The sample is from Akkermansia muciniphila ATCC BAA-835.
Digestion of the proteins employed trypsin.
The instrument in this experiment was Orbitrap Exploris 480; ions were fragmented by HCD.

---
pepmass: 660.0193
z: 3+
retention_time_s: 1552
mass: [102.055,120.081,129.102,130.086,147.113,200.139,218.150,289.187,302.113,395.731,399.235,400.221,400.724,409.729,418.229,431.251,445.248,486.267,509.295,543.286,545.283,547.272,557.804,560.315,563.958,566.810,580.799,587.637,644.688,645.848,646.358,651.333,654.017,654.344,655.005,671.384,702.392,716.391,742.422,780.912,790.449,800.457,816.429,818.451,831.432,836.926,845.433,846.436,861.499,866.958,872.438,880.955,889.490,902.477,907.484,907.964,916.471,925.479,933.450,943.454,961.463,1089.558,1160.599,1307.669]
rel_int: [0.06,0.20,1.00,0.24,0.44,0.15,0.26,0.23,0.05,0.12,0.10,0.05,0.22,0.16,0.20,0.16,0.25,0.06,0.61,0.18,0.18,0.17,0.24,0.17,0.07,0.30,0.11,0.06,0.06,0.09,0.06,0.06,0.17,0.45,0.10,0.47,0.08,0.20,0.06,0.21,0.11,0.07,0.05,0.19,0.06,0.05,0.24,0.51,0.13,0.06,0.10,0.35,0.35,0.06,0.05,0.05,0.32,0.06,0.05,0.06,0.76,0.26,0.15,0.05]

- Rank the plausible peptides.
    RIESGKFAKDWLEEAAK, 99%

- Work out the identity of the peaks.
  y1+ 147.11
y2+ 218.15
y3+ 289.19
y4+ 418.23
y5+ 547.27
y7+ 846.44
y8+ 961.46
y9+ 1089.56
y9++ 545.28
y10+ 1160.60
y10++ 580.80
y11+ 1307.67
b3+ 399.24
b4+ 486.27
b5+ 543.29
b6+ 671.38
b7+ 818.45
b7++ 409.73
b8+ 889.49
b8++ 445.25
b9++ 509.30
b10++ 566.81
b12++ 716.39
b13++ 780.91
b14++ 845.43
b15++ 880.96
b16++ 916.47
y1-H2O+ 129.10
y1-NH3+ 130.09
y2-H2O+ 200.14
y4-H2O+ 400.22
y8-H2O+ 943.45
b7-H2O++ 400.72
b10-H2O++ 557.80
b11-NH3++ 651.33
b14-NH3++ 836.93
b15-NH3++ 872.44
b16-NH3++ 907.96
a8+ 861.50
parent-H2O+++ 654.02
DW internal 302.11
imm(E) 102.06
imm(F) 120.08